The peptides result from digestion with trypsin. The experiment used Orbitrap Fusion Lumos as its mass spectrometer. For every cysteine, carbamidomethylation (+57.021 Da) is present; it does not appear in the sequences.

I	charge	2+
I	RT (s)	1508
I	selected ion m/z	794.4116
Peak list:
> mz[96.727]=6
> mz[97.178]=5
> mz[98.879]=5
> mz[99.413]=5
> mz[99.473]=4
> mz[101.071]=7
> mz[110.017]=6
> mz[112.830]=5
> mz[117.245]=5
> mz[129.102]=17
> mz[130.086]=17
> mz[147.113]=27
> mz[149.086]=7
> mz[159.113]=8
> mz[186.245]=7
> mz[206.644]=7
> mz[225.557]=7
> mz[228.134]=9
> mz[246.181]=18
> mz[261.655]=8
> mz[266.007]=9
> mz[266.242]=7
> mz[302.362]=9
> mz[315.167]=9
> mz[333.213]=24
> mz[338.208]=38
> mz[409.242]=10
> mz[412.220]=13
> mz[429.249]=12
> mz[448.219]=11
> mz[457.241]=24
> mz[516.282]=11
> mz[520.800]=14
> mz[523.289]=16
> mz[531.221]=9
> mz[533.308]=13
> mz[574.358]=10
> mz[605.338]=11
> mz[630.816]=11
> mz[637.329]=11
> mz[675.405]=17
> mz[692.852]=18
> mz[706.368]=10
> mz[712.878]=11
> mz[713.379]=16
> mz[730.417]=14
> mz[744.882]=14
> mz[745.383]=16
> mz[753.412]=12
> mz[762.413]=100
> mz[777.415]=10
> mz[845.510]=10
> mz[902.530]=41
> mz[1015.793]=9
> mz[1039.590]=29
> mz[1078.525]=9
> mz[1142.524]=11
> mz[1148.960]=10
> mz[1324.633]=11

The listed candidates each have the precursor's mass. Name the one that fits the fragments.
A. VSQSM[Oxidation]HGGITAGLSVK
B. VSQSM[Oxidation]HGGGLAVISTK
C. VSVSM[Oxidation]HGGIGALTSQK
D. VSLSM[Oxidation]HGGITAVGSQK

Answer: A
Matches (b and y ions) = 12 for A, 7 for B, 3 for C and 2 for D.

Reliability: 99%
Identified fragments: 147.113 y1, 246.181 y2, 333.213 y3, 574.358 y6, 675.405 y7, 845.510 y9, 902.530 y10, 1039.590 y11, 637.329 y13++, 744.882 y15++, 315.167 b3, 1142.524 b12, 129.102 y1-H2O, 130.086 y1-NH3, 692.852 y14-NH3++, 712.878 y15-CH4SO++, 531.221 b5-H2O, 1078.525 b12-CH4SO, 1324.633 b14-H2O, 159.113 a2, 762.413 p-CH4SO++, 228.134 int. GGI, 101.071 Imm-Q, 713.379 y15-CH4SO++ 13C, 745.383 y15++ 13C